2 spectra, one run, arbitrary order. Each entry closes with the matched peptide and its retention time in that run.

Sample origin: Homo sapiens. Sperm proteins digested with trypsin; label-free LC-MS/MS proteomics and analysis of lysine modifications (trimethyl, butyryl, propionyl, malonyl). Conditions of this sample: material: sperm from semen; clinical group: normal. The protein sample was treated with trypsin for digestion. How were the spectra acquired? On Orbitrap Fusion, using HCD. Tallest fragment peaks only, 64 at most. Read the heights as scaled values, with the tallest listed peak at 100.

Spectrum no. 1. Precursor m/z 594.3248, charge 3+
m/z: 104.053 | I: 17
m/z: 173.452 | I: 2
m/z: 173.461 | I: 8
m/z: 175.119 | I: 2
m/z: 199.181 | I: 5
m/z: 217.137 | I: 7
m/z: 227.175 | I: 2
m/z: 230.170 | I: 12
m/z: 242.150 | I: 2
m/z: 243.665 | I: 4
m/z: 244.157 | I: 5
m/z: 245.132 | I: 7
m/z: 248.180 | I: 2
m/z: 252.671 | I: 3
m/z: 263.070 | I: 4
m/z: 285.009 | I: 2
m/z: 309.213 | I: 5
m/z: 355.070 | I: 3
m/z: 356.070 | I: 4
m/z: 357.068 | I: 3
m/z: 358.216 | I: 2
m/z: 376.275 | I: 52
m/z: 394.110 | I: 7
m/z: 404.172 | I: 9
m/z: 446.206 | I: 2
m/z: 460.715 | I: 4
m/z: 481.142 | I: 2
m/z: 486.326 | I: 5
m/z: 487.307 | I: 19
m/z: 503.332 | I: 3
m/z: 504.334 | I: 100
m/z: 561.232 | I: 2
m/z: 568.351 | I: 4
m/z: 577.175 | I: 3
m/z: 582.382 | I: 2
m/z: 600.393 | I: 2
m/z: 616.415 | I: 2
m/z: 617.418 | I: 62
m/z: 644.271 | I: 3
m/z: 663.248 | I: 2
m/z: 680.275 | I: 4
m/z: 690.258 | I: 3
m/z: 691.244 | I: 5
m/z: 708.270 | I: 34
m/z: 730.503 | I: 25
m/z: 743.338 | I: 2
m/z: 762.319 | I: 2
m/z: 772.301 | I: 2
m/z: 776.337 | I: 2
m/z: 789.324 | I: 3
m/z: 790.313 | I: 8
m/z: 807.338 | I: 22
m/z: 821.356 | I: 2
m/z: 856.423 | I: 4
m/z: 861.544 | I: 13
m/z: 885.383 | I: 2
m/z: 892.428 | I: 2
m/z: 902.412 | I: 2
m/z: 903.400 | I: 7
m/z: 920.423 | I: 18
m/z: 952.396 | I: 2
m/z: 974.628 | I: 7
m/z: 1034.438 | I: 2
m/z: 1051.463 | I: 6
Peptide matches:
1. M(+15.99)DMSNIVLMLIQK(+229.16) (high, 98%)
Labelled peaks:
m/z: 104.053 | I: 17 = immonium M
m/z: 173.452 | I: 2 = ?
m/z: 173.461 | I: 8 = ?
m/z: 175.119 | I: 2 = ?
m/z: 199.181 | I: 5 = internal LI-CO
m/z: 217.137 | I: 7 = internal LM-CO
m/z: 227.175 | I: 2 = internal LI
m/z: 230.170 | I: 12 = whole tag
m/z: 242.150 | I: 2 = internal IQ
m/z: 243.665 | I: 4 = ?
m/z: 244.157 | I: 5 = y2-NH3²⁺
m/z: 245.132 | I: 7 = internal LM
m/z: 248.180 | I: 2 = ?
m/z: 252.671 | I: 3 = y2²⁺
m/z: 263.070 | I: 4 = b2
m/z: 285.009 | I: 2 = ?
m/z: 309.213 | I: 5 = y3²⁺
m/z: 355.070 | I: 3 = ?
m/z: 356.070 | I: 4 = ?
m/z: 357.068 | I: 3 = ?
m/z: 358.216 | I: 2 = internal LML
m/z: 376.275 | I: 52 = y1
m/z: 394.110 | I: 7 = b3
m/z: 404.172 | I: 9 = ?
m/z: 446.206 | I: 2 = internal MSNI
m/z: 460.715 | I: 4 = ?
m/z: 481.142 | I: 2 = b4
m/z: 486.326 | I: 5 = y2-H2O
m/z: 487.307 | I: 19 = y2-NH3
m/z: 503.332 | I: 3 = ?
m/z: 504.334 | I: 100 = y2
m/z: 561.232 | I: 2 = ?
m/z: 568.351 | I: 4 = ?
m/z: 577.175 | I: 3 = b5-H2O
m/z: 582.382 | I: 2 = ?
m/z: 600.393 | I: 2 = y3-NH3
m/z: 616.415 | I: 2 = ?
m/z: 617.418 | I: 62 = y3
m/z: 644.271 | I: 3 = b6-CH4SO
m/z: 663.248 | I: 2 = ?
m/z: 680.275 | I: 4 = a6
m/z: 690.258 | I: 3 = b6-H2O
m/z: 691.244 | I: 5 = b6-NH3
m/z: 708.270 | I: 34 = b6
m/z: 730.503 | I: 25 = y4
m/z: 743.338 | I: 2 = b7-CH4SO
m/z: 762.319 | I: 2 = ?
m/z: 772.301 | I: 2 = ?
m/z: 776.337 | I: 2 = ?
m/z: 789.324 | I: 3 = b7-H2O
m/z: 790.313 | I: 8 = b7-NH3
m/z: 807.338 | I: 22 = b7
m/z: 821.356 | I: 2 = ?
m/z: 856.423 | I: 4 = b8-CH4SO
m/z: 861.544 | I: 13 = y5
m/z: 885.383 | I: 2 = ?
m/z: 892.428 | I: 2 = a8
m/z: 902.412 | I: 2 = b8-H2O
m/z: 903.400 | I: 7 = b8-NH3
m/z: 920.423 | I: 18 = b8
m/z: 952.396 | I: 2 = ?
m/z: 974.628 | I: 7 = y6
m/z: 1034.438 | I: 2 = b9-NH3
m/z: 1051.463 | I: 6 = b9
Retention time: 36.7 min

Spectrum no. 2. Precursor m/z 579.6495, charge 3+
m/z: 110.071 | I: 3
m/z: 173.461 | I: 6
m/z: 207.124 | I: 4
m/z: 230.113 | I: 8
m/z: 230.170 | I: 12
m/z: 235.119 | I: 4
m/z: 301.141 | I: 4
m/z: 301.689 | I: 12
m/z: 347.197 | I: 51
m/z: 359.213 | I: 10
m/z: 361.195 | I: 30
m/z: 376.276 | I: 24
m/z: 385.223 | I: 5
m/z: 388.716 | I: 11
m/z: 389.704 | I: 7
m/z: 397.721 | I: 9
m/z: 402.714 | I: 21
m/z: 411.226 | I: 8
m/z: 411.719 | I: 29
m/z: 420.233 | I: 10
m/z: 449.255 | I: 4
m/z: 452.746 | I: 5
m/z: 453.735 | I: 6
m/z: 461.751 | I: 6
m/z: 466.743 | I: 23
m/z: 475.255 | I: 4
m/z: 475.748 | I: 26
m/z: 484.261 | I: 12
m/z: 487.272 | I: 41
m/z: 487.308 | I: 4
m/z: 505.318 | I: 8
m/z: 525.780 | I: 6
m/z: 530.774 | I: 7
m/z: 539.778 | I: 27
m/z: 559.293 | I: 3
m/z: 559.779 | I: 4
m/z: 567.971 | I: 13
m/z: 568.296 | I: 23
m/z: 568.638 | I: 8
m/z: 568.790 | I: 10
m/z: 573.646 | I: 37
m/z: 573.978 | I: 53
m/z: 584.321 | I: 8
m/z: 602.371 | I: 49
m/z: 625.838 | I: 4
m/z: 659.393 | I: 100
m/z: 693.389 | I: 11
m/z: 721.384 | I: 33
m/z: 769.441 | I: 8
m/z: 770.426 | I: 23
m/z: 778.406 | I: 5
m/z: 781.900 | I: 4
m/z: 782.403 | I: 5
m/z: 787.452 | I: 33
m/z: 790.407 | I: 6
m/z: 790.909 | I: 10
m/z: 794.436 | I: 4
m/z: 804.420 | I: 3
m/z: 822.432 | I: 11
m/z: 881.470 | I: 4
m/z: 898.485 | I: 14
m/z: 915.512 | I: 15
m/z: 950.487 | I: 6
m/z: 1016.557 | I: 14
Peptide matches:
1. (+229.16)-EQPHTQQGPEK(+229.16) (high, 99%)
Labelled peaks:
m/z: 110.071 | I: 3 = immonium H
m/z: 173.461 | I: 6 = ?
m/z: 207.124 | I: 4 = internal PH-CO
m/z: 230.113 | I: 8 = internal TQ
m/z: 230.170 | I: 12 = whole tag
m/z: 235.119 | I: 4 = internal PH
m/z: 301.141 | I: 4 = ?
m/z: 301.689 | I: 12 = y3²⁺
m/z: 347.197 | I: 51 = ?
m/z: 359.213 | I: 10 = b1
m/z: 361.195 | I: 30 = b4²⁺
m/z: 376.276 | I: 24 = y1
m/z: 385.223 | I: 5 = y5-H2O²⁺
m/z: 388.716 | I: 11 = ?
m/z: 389.704 | I: 7 = ?
m/z: 397.721 | I: 9 = ?
m/z: 402.714 | I: 21 = b5-H2O²⁺
m/z: 411.226 | I: 8 = ?
m/z: 411.719 | I: 29 = b5²⁺
m/z: 420.233 | I: 10 = ?
m/z: 449.255 | I: 4 = y6-H2O²⁺
m/z: 452.746 | I: 5 = ?
m/z: 453.735 | I: 6 = ?
m/z: 461.751 | I: 6 = ?
m/z: 466.743 | I: 23 = b6-H2O²⁺
m/z: 475.255 | I: 4 = ?
m/z: 475.748 | I: 26 = b6²⁺
m/z: 484.261 | I: 12 = ?
m/z: 487.272 | I: 41 = b2
m/z: 487.308 | I: 4 = y2-H2O
m/z: 505.318 | I: 8 = y2
m/z: 525.780 | I: 6 = ?
m/z: 530.774 | I: 7 = b7-H2O²⁺
m/z: 539.778 | I: 27 = b7²⁺
m/z: 559.293 | I: 3 = ?
m/z: 559.779 | I: 4 = b8-NH3²⁺
m/z: 567.971 | I: 13 = ?
m/z: 568.296 | I: 23 = ?
m/z: 568.638 | I: 8 = ?
m/z: 568.790 | I: 10 = ?
m/z: 573.646 | I: 37 = p-H2O³⁺
m/z: 573.978 | I: 53 = p-NH3³⁺
m/z: 584.321 | I: 8 = b3
m/z: 602.371 | I: 49 = y3
m/z: 625.838 | I: 4 = y9²⁺
m/z: 659.393 | I: 100 = y4
m/z: 693.389 | I: 11 = a4
m/z: 721.384 | I: 33 = b4
m/z: 769.441 | I: 8 = y5-H2O
m/z: 770.426 | I: 23 = y5-NH3
m/z: 778.406 | I: 5 = ?
m/z: 781.900 | I: 4 = ?
m/z: 782.403 | I: 5 = ?
m/z: 787.452 | I: 33 = y5
m/z: 790.407 | I: 6 = ?
m/z: 790.909 | I: 10 = ?
m/z: 794.436 | I: 4 = a5
m/z: 804.420 | I: 3 = b5-H2O
m/z: 822.432 | I: 11 = b5
m/z: 881.470 | I: 4 = ?
m/z: 898.485 | I: 14 = y6-NH3
m/z: 915.512 | I: 15 = y6
m/z: 950.487 | I: 6 = b6
m/z: 1016.557 | I: 14 = y7
Retention time: 9.6 min